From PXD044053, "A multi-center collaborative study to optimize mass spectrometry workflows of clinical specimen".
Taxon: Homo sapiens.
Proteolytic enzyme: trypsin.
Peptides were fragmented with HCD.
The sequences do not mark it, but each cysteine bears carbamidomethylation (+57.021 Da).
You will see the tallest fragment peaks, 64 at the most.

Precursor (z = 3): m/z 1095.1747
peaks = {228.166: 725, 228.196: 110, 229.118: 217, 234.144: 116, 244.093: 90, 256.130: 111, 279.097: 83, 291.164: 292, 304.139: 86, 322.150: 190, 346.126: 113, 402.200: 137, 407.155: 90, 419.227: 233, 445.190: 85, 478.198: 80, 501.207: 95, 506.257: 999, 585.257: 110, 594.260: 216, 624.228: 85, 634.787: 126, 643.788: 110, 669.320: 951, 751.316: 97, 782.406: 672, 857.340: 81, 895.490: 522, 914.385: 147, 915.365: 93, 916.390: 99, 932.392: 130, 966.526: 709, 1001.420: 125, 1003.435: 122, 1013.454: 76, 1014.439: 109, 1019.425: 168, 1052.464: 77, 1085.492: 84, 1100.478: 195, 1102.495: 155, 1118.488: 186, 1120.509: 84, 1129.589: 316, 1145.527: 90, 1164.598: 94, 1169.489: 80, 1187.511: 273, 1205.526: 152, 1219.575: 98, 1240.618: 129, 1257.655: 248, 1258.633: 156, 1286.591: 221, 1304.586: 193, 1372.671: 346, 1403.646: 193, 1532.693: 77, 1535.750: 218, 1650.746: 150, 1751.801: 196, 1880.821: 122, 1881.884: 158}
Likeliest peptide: SPHW(+15.99)GSTYSVSVVETDYDQYALLYSQGSK [0.70]
Neutral mass: 3282.502 Da
Ion assignments:
- int(VE), 229.12
- y2, 234.14
- int(DQ), 244.09
- int(DY), 279.10
- y3, 291.16
- b3-H2O, 304.14
- b3, 322.15
- int(ETD), 346.13
- y4-NH3, 402.20
- int(YDQ), 407.16
- y4, 419.23
- int(VETD), 445.19
- b9-H2O++, 501.21
- y5, 506.26
- b11-H2O++, 594.26
- b12-H2O++, 643.79
- y6, 669.32
- b7-H2O, 751.32
- y7, 782.41
- y8, 895.49
- b8-H2O, 914.39
- b8, 932.39
- y9, 966.53
- b9-H2O, 1001.42
- b9, 1019.43
- b10-H2O, 1100.48
- b10, 1118.49
- y10, 1129.59
- b11-H2O, 1187.51
- b11, 1205.53
- y11-NH3, 1240.62
- y11, 1257.66
- b12-H2O, 1286.59
- b12, 1304.59
- y12, 1372.67
- b13, 1403.65
- b14, 1532.69
- y13, 1535.75
- y14, 1650.75
- y15, 1751.80
- y16, 1880.82